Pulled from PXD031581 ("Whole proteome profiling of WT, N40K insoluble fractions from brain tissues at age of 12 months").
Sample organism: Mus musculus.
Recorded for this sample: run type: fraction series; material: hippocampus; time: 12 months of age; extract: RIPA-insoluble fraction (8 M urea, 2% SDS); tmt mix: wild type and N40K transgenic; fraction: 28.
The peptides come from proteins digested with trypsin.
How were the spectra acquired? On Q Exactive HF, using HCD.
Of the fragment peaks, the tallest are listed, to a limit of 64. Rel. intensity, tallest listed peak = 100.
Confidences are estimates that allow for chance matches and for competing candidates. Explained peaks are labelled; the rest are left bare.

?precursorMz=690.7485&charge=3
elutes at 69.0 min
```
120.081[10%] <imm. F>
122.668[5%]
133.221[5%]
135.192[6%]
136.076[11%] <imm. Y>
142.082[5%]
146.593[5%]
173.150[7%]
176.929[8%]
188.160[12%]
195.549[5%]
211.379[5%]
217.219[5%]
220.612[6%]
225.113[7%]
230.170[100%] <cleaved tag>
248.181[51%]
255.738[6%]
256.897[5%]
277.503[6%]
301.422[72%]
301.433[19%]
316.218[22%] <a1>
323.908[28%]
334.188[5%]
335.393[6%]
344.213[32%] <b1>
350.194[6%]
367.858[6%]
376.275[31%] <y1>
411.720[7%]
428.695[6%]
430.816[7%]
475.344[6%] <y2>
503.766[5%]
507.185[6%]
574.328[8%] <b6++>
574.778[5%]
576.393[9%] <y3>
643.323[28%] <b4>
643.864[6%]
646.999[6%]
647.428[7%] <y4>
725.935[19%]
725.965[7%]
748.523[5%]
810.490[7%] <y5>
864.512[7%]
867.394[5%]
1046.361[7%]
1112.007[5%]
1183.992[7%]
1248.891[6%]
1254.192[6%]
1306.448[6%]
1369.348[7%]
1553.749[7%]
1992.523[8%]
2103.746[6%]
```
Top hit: [TMT6plex]-NPSDK[TMT6plex]FIYATVK[TMT6plex]
Certainty: confident, 99%
PTMs: a TMT 6/10/11-plex tag on the N-terminus, a TMT 6/10/11-plex tag on K5 and a TMT 6/10/11-plex tag on K12
Chemical formula: C88[13C]12H159N18[15N]3O25
Monoisotopic mass: 2069.2130 Da
Error: +5.2 ppm
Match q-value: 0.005
Source protein: Glutamate receptor ionotropic, NMDA 1 (Grin1, P35438)
Residues: 674-685
Organism: Mus musculus
Order not shown by the fragments: P2-D4, K5-F6